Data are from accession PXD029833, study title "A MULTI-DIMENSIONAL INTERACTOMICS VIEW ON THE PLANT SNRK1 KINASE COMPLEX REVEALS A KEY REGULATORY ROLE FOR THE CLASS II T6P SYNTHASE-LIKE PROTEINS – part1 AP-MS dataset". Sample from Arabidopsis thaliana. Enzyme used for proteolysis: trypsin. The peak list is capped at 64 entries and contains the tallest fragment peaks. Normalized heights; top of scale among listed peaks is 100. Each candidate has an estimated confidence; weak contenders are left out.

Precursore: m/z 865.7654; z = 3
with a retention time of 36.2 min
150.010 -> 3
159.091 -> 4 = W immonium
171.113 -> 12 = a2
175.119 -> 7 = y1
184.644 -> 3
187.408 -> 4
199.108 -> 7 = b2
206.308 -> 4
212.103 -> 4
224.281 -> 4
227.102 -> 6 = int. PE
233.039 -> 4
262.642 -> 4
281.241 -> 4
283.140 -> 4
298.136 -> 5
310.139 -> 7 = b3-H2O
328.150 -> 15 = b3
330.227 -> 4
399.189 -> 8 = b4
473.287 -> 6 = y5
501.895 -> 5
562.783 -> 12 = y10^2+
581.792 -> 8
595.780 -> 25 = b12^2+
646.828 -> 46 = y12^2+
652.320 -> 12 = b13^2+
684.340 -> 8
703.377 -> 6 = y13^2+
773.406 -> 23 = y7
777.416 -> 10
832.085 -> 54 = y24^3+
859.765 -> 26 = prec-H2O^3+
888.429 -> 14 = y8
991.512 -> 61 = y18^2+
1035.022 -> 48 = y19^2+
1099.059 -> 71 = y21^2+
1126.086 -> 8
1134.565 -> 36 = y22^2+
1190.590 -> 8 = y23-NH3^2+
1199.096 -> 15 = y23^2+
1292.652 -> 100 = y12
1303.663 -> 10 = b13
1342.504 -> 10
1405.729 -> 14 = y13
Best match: TPEAGASPVGHWIPAHVDHYGLGAR
Match confidence: 99%
Lower-ranked matches: nothing close
Molecular formula: C117H171N35O33 | Monoisotopic mass: 2594.2779 Da | Explained intensity: 87% | Bonds covered: 13 of 24 | Neutral mass: 2594.274 Da | Order not shown by the fragments: G5-A6, P8-W12, P14-A15, H16-V17, H19-Y20, G21-A24